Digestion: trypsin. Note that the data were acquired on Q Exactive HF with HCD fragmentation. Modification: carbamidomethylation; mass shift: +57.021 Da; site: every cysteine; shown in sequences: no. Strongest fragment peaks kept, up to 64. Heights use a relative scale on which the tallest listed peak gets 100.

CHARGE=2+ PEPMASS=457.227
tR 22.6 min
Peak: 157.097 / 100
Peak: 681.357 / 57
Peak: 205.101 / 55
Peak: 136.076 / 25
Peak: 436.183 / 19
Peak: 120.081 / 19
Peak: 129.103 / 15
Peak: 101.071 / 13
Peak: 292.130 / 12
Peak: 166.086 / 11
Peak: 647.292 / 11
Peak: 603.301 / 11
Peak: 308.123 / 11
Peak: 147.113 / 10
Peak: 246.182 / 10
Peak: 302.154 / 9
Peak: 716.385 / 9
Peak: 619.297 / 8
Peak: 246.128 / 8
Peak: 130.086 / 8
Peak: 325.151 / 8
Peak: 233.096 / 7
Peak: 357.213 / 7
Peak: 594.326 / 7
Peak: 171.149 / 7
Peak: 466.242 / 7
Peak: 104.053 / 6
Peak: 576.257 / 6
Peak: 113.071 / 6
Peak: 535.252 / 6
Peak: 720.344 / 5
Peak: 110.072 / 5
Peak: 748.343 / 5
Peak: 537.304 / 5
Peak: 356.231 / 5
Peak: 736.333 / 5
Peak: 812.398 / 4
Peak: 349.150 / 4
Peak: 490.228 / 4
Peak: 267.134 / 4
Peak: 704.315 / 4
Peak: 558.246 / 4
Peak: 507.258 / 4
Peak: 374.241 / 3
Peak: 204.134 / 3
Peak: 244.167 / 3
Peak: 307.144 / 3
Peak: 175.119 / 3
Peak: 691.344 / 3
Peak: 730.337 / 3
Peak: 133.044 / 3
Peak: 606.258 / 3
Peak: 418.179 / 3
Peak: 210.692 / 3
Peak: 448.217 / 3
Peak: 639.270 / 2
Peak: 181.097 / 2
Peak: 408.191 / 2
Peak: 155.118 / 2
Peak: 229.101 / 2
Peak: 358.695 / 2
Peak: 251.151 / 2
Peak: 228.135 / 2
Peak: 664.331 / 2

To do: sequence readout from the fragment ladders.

With a charge of 2+, the precursor at m/z 457.227 amounts to 912.439 Da as a neutral molecule.

The y-ion series, read from the C-terminus, with a start of 19.018 (water plus a proton):
y1 147.113: +128.095 = K
y2 246.182: +99.069 = V
y3 374.241: +128.059 = Q
y4 537.304: +163.063 = Y
y5 594.326: +57.022 = G
y6 681.357: +87.031 = S
y7 812.398: +131.041 = M
MH+ - last y ion: 101.05 = T

Assigned peptide TMSGYQVK, theoretical mass 912.438 Da.

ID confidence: confident
Peak annotations: {"101.07": "immonium Q", "104.05": "immonium M", "129.10": "y1-H2O", "130.09": "y1-NH3", "136.08": "immonium Y", "147.11": "y1", "205.10": "a2", "233.10": "b2", "246.18": "y2", "292.13": "a3", "308.12": "internal-SGY", "349.15": "internal-GYQ", "356.23": "y3-H2O", "357.21": "y3-NH3", "374.24": "y3", "436.18": "internal-SGYQ", "448.22": "parent-H2O++", "537.30": "y4", "594.33": "y5", "664.33": "y6-NH3", "681.36": "y6", "812.40": "y7"}